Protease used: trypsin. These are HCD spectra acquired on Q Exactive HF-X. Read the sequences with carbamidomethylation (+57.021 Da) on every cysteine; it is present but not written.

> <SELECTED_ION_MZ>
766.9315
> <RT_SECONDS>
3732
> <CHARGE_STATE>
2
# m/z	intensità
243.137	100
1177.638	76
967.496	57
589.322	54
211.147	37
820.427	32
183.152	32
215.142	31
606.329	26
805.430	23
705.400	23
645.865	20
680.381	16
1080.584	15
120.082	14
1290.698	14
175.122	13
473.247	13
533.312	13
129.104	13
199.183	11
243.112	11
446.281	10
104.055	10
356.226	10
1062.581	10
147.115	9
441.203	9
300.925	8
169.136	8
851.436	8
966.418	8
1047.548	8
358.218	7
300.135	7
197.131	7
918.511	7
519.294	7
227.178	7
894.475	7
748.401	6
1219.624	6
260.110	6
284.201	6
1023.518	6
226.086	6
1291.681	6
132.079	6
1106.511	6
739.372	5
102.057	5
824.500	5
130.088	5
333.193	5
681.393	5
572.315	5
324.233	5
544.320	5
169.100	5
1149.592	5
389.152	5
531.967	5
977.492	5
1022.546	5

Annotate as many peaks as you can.
y1 +R = 175.122, y5 = 519.294, y6 +S = 606.329, y7 +V = 705.400, y8 +D = 820.427, y9 +F = 967.496, y10 +L = 1080.584, y11 +P = 1177.638, y11 2+ = 589.322, y12 2+ +L = 645.865, b2 +LE = 243.137, b3 +L = 356.226, y10-H2O = 1062.581, a2 = 215.142, int(LP-CO) = 183.152, int(LP) = 211.147, int(LPL) = 324.233, int(PLF) = 358.218, int(PLFD) = 473.247, int(PLFDV) = 572.315, immonium E = 102.057, immonium F = 120.082

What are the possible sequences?
LELPLFDVSSSGIR, confident

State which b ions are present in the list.
b2 and b3.

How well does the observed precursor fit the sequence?
Using the theoretical m/z of 766.9196, one obtains an error of +15.5 ppm.